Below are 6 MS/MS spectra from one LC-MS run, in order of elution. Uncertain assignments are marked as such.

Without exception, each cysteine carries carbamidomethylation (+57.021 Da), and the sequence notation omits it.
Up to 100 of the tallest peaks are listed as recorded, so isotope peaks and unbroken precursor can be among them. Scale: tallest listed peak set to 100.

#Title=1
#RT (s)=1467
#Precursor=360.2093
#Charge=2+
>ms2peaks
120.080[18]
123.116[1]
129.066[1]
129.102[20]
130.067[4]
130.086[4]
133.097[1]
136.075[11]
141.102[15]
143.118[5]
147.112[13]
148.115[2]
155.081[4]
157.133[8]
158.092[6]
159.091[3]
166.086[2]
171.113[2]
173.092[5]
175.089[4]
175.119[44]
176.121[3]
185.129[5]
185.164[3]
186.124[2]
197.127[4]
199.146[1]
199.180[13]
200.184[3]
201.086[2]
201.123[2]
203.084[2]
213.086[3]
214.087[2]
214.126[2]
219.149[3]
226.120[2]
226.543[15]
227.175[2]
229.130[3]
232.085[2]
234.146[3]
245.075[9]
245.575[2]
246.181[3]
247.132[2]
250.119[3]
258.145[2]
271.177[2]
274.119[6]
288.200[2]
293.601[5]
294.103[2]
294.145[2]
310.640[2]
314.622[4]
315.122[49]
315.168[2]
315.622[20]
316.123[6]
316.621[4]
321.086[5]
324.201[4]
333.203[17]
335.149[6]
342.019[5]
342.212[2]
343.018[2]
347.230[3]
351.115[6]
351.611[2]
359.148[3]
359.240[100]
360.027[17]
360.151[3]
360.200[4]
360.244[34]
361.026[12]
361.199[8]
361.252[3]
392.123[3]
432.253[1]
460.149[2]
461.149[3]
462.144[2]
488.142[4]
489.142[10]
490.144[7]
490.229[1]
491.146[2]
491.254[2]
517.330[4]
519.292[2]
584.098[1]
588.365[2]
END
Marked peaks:
129.102 → y1-H2O
147.112 → y1
274.119 → b3
130.086 → y1-NH3
175.089 → a2
517.330 → y5
234.146 → y2
347.230 → y3
588.365 → y6
203.084 → b2
148.115 → y1 M+1
Peptide matches:
#1 MAAVLSK, leaning, 80%
Neutral mass: 718.404 Da

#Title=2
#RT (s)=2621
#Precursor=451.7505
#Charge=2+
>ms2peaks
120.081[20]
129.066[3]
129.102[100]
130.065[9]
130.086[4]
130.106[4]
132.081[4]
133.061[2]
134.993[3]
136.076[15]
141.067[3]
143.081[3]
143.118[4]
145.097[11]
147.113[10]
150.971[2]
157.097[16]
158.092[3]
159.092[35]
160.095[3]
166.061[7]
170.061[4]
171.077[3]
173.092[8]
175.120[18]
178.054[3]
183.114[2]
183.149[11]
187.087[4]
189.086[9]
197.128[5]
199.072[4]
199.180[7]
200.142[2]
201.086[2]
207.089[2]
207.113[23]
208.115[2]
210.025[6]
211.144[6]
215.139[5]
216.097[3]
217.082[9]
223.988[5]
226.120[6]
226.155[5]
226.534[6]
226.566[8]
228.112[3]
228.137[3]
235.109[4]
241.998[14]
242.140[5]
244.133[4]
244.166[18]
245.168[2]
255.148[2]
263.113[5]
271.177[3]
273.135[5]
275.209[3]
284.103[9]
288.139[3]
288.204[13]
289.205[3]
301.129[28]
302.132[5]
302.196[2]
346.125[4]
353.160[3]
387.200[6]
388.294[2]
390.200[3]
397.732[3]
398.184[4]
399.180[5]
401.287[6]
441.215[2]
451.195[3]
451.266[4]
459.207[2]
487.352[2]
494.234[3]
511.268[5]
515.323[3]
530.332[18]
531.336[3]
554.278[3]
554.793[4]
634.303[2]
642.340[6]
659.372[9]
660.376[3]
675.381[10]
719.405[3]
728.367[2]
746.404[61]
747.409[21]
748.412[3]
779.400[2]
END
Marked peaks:
129.102 → a2
746.404 → y6
747.409 → y6 M+1
175.120 → y1
530.332 → y4
157.097 → b2
288.204 → y2
659.372 → y5
401.287 → y3
226.120 → b3-H2O
642.340 → y5-NH3
130.106 → a2 M+1
346.125 → int(SEE)
244.133 → b3
660.376 → y5 M+1
531.336 → y4 M+1
289.205 → y2 M+1
748.412 → y6 M+2
271.177 → y2-NH3
158.092 → y1-NH3
459.207 → int(SEEL)
Peptide matches:
#1 GVSEELLR, confident, 99%
Elemental formula: C38H67N11O14
Explained intensity: 40%
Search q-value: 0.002
Neutral mass: 901.486 Da
Residues the ladder does not order: G1-V2

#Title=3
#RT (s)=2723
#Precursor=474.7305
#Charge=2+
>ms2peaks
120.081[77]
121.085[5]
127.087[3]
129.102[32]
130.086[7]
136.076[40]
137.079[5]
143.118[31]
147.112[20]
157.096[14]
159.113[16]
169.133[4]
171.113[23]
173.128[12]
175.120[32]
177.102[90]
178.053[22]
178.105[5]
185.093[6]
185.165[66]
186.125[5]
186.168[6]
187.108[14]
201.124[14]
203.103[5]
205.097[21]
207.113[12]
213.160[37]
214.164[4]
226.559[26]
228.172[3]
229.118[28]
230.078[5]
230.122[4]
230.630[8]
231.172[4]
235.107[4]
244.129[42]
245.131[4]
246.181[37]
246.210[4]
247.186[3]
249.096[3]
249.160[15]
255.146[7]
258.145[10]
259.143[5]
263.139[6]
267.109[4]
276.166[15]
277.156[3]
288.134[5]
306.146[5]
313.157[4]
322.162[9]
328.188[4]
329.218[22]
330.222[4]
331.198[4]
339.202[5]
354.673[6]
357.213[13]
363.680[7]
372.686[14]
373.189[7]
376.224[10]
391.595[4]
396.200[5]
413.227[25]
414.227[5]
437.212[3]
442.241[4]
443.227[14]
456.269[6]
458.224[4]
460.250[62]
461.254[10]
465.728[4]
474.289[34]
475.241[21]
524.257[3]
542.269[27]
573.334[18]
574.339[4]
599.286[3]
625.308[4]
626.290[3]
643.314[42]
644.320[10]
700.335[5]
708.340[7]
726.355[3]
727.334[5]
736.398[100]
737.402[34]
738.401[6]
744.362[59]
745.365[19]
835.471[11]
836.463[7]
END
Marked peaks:
177.102 → a2
120.081 → immonium F
744.362 → y6
643.314 → y5
175.120 → y1
542.269 → y4
413.227 → y3
205.097 → b2
745.365 → y6 M+1
276.166 → y2
372.686 → y6(2+)
644.320 → y5 M+1
322.162 → y5(2+)
373.189 → y6(2+) M+1
363.680 → y6-H2O(2+)
178.105 → a2 M+1
259.143 → y2-NH3
414.227 → y3 M+1
121.085 → immonium F M+1
306.146 → b3
727.334 → y6-NH3
288.134 → b3-H2O
396.200 → y3-NH3
625.308 → y5-H2O
313.157 → y5-H2O(2+)
465.728 → parent-H2O(2+)
437.212 → y7-H2O(2+)
524.257 → y4-H2O
626.290 → y5-NH3
726.355 → y6-H2O
Peptide matches:
#1 GFTTEHTR, confident, 99%
Elemental formula: C40H61N13O14
Explained intensity: 33%
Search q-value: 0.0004
Neutral mass: 947.446 Da
Residues the ladder does not order: G1-F2

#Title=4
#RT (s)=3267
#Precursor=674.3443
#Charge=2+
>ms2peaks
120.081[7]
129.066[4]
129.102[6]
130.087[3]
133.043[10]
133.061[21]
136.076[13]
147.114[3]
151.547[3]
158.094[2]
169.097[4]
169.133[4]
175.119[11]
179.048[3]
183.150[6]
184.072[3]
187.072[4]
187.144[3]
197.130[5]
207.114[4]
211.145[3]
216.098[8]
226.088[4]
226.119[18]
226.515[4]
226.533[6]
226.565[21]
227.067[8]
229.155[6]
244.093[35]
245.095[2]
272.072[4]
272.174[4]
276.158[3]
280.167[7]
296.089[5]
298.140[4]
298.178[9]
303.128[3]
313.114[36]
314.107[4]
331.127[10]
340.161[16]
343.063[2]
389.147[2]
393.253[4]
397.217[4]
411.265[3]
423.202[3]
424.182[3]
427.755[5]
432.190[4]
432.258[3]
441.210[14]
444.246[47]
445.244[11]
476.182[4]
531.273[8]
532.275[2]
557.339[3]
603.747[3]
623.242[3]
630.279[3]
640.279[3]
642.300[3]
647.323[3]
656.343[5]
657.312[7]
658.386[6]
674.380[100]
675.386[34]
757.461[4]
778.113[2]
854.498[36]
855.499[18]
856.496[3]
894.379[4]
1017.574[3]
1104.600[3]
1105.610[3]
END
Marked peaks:
444.246 → y4
313.114 → b3-H2O
854.498 → y8
244.093 → b2
855.499 → y8 M+1
136.076 → immonium Y
331.127 → b3
298.178 → int(PVT)
216.098 → a2
280.167 → int(PVT-H2O)
129.102 → y1-H2O
658.386 → y6
183.150 → int(IP-CO)
197.130 → int(PV)
427.755 → y8(2+)
226.088 → b2-H2O
169.097 → int(PA)
757.461 → y7
476.182 → b4-H2O
169.133 → int(PV-CO)
298.140 → int(PAE)
1017.574 → y9
211.145 → int(IP)
1104.600 → y10
856.496 → y8 M+2
411.265 → int(PVTI)
276.158 → y2
1105.610 → y10 M+1
130.087 → y1-NH3
557.339 → y5
147.114 → y1
303.128 → a3
245.095 → b2 M+1
Peptide matches:
#1 DQSYPVTIPAEK, confident, 99%
Elemental formula: C60H94N14O21
Explained intensity: 43%
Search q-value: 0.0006
Neutral mass: 1346.674 Da
Residues the ladder does not order: D1-Q2, P9-A10

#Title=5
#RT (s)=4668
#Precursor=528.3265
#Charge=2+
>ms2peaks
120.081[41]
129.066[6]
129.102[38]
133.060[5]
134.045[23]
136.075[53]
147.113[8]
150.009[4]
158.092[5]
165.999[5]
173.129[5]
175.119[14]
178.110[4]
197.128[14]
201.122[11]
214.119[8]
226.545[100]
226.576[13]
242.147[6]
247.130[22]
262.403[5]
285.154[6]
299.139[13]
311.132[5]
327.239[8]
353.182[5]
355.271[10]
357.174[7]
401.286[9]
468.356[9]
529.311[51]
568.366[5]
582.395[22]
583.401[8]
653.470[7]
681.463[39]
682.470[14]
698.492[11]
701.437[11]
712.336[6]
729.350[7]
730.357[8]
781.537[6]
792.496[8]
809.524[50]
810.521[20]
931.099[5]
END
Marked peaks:
809.524 → b8
681.463 → b7
134.045 → y1
247.130 → y2
582.395 → b6
810.521 → b8 M+1
682.470 → b7 M+1
355.271 → b3
468.356 → b4
792.496 → b8-NH3
583.401 → b6 M+1
214.119 → int(GGV)
653.470 → a7
357.174 → y3-H2O
285.154 → int(GVQ)
Peptide matches:
#1 KLILGGVQID, confident, 99%
Elemental formula: C48H86N12O14
Explained intensity: 34%
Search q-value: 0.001
Neutral mass: 1054.638 Da
Residues the ladder does not order: K1-I3

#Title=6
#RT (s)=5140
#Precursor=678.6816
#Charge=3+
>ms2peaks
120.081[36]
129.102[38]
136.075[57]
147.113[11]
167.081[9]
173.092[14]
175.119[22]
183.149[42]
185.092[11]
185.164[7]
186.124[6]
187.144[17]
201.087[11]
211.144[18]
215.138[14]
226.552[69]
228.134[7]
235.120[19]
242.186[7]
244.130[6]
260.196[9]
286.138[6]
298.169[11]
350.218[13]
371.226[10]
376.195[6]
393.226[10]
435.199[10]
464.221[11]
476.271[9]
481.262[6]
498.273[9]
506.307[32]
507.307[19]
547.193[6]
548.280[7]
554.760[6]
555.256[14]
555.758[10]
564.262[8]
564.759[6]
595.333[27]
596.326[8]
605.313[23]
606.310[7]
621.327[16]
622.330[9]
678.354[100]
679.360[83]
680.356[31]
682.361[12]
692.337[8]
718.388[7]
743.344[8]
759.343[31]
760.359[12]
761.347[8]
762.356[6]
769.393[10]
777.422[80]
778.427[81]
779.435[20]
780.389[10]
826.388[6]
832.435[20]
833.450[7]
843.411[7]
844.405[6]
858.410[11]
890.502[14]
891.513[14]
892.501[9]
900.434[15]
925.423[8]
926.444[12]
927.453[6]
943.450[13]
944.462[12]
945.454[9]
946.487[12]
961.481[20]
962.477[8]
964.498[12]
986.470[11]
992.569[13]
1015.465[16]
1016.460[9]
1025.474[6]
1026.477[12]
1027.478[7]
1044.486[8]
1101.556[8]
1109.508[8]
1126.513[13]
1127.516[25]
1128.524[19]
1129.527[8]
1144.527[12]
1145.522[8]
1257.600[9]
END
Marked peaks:
778.427 → y7 M+1
777.422 → y7
136.075 → immonium Y
120.081 → immonium F
506.307 → y4
605.313 → b6
175.119 → y1
779.435 → y7 M+2
507.307 → y4 M+1
621.327 → y5
173.092 → a2
890.502 → y8
891.513 → y8 M+1
1126.513 → b11-H2O
1144.527 → b11
201.087 → b2
393.226 → y3
371.226 → int(TIVG)
435.199 → b4
622.330 → y5 M+1
1257.600 → b12
761.347 → b8-H2O
692.337 → b7
1145.522 → b11 M+1
548.280 → b5
762.356 → b8-H2O M+1
376.195 → y3-NH3
1025.474 → b10-H2O
286.138 → int(GDI)
Peptide matches:
#1 AEPHIGSSYTTIVGDIFAR, confident, 99%
Elemental formula: C91H140N24O29
Explained intensity: 34%
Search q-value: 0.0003
Neutral mass: 2033.023 Da
Residues the ladder does not order: A1-E2, P3-H4, S8-T11, V13-G14, F17-A18

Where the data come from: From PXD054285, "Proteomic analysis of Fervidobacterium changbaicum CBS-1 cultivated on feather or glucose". Sample origin: Fervidobacterium changbaicum. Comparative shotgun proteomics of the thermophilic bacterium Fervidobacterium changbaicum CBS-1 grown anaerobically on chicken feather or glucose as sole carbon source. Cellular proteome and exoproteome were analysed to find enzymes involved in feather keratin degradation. Recorded for this sample: strain: CBS-1; genome: CP026721. Enzyme: trypsin. The data come from Orbitrap Exploris 480.